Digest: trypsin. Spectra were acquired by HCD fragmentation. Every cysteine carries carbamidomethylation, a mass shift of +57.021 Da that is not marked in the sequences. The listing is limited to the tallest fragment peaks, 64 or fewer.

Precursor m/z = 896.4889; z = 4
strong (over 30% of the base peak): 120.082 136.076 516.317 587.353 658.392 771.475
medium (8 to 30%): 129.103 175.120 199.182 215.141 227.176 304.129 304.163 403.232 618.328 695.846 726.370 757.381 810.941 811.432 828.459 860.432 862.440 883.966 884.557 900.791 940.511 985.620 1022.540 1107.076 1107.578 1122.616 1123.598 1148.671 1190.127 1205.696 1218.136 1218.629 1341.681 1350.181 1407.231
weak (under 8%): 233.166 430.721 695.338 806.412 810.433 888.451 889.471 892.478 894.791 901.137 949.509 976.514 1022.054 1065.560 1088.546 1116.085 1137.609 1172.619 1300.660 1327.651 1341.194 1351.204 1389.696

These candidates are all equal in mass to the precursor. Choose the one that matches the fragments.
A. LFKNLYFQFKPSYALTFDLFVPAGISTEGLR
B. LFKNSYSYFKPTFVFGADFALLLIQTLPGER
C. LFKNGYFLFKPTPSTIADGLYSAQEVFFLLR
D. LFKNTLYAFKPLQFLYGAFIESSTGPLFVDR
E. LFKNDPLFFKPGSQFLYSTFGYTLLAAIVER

E, LFKNDPLFFKPGSQFLYSTFGYTLLAAIVER. Match counts for b and y ions: 3 for A, 3 for B, 3 for C, 2 for D and 22 for E.

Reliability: 99%
Peak labels: Imm-F 120.082, Imm-Y 136.076, y1 175.120, int LL-CO 199.182, int TL 215.141, int LL 227.176, a2 233.166, y2 304.163, y3 403.232, y4 516.317, y5 587.353, b5 618.328, y6 658.392, y7 771.475, b14++ 810.433, b14++ iso1 810.941, b7-NH3 811.432, b7 828.459, b15++ 883.966, y8 884.557, b16++ 940.511, y9 985.620, b17++ 1022.054, b18++ 1065.560, b19-H2O++ 1107.076, b19-NH3++ 1107.578, b19++ 1116.085, b9 1122.616, y10 1148.671, y11 1205.696, b21++ 1218.136, b21++ iso1 1218.629, b23-H2O++ 1341.194, b23-NH3++ 1341.681, b23++ 1350.181